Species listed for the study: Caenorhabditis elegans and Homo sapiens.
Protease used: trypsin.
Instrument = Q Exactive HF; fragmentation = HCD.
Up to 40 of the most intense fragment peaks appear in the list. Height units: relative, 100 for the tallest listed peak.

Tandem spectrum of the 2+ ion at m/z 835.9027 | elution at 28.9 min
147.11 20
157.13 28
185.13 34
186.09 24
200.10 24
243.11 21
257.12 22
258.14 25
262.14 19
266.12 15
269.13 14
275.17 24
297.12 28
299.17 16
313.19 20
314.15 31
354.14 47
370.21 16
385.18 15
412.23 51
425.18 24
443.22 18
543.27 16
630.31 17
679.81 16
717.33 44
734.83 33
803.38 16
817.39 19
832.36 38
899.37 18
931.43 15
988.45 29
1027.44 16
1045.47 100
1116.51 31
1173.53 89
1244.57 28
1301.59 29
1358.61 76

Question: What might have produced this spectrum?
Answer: IAQGGAGAGGVDSSMHQK
How sure: 0.99

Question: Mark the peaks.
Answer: y1 at 147.11, y2 at 275.17, y3 at 412.23, y4 at 543.27, y5 at 630.31, y6 at 717.33, y7 at 832.36, y8 at 931.43, y9 at 988.45, y10 at 1045.47, y11 at 1116.51, y12 at 1173.53, y13 at 1244.57, y14 at 1301.59, y15 at 1358.61, y15^2+ at 679.81, b2 at 185.13, b3 at 313.19, b4 at 370.21, y2-NH3 at 258.14, y16-H2O^2+ at 734.83, a2 at 157.13, QG internal at 186.09, AQ internal at 200.10, QGG internal at 243.11, AQG internal at 257.12, HQ internal at 266.12, AQGG internal at 314.15